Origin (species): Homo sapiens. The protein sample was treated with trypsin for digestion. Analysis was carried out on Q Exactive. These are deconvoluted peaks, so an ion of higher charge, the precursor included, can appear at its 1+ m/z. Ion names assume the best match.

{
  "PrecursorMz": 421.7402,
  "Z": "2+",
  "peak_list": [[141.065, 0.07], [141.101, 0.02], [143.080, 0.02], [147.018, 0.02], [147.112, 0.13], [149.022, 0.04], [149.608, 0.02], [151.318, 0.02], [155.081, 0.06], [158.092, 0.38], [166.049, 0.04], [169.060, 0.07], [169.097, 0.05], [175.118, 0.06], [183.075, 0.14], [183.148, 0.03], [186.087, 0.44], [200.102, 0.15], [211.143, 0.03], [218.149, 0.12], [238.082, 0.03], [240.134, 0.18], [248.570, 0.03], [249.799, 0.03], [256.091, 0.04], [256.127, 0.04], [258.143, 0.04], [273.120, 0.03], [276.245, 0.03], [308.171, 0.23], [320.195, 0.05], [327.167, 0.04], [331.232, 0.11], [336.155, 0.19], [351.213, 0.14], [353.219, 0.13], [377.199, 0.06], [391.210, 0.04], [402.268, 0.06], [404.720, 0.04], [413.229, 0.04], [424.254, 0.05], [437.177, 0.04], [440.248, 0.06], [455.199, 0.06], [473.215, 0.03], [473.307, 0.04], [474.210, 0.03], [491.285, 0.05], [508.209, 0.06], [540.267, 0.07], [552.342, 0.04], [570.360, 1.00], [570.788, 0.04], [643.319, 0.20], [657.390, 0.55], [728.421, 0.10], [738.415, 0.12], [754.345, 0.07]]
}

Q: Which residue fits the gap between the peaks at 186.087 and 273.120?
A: The separation is 87.033, consistent with serine (S) at residue mass 87.032.

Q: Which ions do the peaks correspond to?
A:
y1	147.112
y2	218.149
y3	331.232
y4	402.268
y5	473.307
y6	570.360
y7	657.390
y8	728.421
b2	186.087
b3	273.120
y7-H2O²⁺	320.195
b2-NH3	169.060
b3-NH3	256.091
a2	158.092
parent-NH3²⁺	413.229
internal-PA-CO	141.101
internal-AA	143.080
internal-PA	169.097
internal-PAA	240.134
internal-ASP	256.127
internal-ASPA	327.167
internal-PAAL	353.219
internal-PAALA	424.254

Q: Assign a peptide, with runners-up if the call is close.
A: NASPAALAK
Probability correct: 0.99
Next best: nothing close

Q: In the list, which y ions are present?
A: y1, y2, y3, y4, y5, y6, y7 and y8.